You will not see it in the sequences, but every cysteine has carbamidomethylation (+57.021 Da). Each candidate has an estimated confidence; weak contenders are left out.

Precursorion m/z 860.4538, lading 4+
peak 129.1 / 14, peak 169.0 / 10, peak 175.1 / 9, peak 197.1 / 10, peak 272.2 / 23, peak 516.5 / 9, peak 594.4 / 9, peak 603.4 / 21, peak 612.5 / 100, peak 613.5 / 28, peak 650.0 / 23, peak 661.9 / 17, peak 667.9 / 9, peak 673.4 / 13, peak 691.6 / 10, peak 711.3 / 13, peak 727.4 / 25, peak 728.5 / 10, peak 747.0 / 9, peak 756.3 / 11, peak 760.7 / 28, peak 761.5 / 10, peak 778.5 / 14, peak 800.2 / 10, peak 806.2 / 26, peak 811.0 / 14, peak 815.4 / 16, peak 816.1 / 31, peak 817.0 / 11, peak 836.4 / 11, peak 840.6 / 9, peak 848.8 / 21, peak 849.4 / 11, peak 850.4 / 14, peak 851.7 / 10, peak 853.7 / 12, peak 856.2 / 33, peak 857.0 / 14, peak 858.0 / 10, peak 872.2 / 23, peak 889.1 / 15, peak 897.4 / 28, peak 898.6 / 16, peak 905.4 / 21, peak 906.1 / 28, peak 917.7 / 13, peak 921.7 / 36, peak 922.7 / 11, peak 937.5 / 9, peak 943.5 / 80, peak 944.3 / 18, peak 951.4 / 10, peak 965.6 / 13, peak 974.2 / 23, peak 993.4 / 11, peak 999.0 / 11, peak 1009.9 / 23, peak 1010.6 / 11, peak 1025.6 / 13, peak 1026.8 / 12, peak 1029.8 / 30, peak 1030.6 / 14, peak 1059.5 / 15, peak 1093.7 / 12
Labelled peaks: 175.1 [y1 +R] | 612.5 [y6] | 727.4 [y7 +D] | 840.6 [y8 +L] | 897.4 [y9 +G] | 1025.6 [y10 +Q] | 691.6 [y13++ +KVE] | 974.2 [y18++] | 650.0 [y18+++] | 1009.9 [y19++ +A] | 1059.5 [y20++ +V] | 993.4 [b9] | 661.9 [b12++ +TEV] | 747.0 [b14++ +VA] | 815.4 [b15++ +H] | 872.2 [b16++ +L] | 921.7 [b17++ +V] | 1029.8 [b19++ +SE] | 1093.7 [b20++ +K] | 943.5 [b26+++] | 594.4 [y6-H2O] | 197.1 [b2-NH3] | 856.2 [prec-H2O++++] | 613.5 [y6 isotope] | 728.5 [y7 isotope]
Sequence: GRVFTSETDTEVVAHLVSEKVEQGLDPVAAVR, 0.99
PTMs: none; Chemical formula: C149H244N42O51; Monoisotopic mass: 3437.7791 Da; Precursor error: +2.0 ppm; Explained intensity: 51%; Backbone bonds with an ion: 15 of 31; Source protein: Glutamine--fructose-6-phosphate aminotransferase [isomerizing] (glmS, A0A7Y7QUD7); Protein positions: 115-146

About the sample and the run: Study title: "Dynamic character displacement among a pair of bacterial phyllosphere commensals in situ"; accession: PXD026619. Species in the dataset: Rhizobium sp. Leaf68 and Sphingomonas sp. Leaf257. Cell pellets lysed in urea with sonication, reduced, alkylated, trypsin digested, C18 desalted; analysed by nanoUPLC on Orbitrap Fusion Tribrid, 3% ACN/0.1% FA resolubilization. Enzyme used for proteolysis: trypsin. Setup: Orbitrap Fusion, HCD. Low-resolution MS/MS; allow 0.5 m/z on fragment masses.